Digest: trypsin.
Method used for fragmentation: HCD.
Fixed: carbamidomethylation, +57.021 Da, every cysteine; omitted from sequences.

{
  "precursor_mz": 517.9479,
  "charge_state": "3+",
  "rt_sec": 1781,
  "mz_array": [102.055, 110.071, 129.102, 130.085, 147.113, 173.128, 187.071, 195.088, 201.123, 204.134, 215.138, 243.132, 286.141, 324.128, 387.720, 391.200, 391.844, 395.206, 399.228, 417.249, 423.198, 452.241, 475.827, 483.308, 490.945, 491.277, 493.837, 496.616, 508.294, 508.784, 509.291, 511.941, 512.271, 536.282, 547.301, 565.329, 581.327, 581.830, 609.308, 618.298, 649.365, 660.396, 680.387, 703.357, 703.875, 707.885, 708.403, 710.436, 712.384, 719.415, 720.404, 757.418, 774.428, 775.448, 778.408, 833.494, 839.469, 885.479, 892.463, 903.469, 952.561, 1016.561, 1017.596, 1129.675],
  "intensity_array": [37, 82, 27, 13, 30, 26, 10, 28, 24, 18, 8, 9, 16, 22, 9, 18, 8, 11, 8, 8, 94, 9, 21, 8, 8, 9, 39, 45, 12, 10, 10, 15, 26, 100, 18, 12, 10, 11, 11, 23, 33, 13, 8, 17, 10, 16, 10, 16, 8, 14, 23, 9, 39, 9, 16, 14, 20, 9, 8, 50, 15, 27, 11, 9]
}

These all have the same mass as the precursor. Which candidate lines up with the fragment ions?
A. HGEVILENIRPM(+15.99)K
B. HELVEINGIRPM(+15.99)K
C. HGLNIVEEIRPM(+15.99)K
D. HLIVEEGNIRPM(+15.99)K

A
b and y ion matches: 21 for A, 8 for B, 9 for C and 11 for D.

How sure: 99%
Annotation: y1+ at 147.113 | y3+ at 391.200 | y4+ at 547.301 | y5+ at 660.396 | y6+ at 774.428 | y6++ at 387.720 | y7+ at 903.469 | y7++ at 452.241 | y8+ at 1016.561 | y8++ at 508.784 | y9++ at 565.329 | y12++ at 707.885 | b2+ at 195.088 | b3+ at 324.128 | b4+ at 423.198 | b5+ at 536.282 | b6+ at 649.365 | b7+ at 778.408 | b8+ at 892.463 | b10++ at 581.327 | b12++ at 703.357 | y1-H2O+ at 129.102 | y1-NH3+ at 130.085 | y7-CH4SO+ at 839.469 | y8-CH4SO+ at 952.561 | a4+ at 395.206 | prec-CH4SO+++ at 496.616 | prec-H2O+++ at 511.941 | prec-NH3+++ at 512.271 | int(GE) at 187.071 | int(LE-CO) at 215.138 | int(LE) at 243.132 | int(GEV) at 286.141 | imm E at 102.055 | imm H at 110.071 | b10++ M+1 at 581.830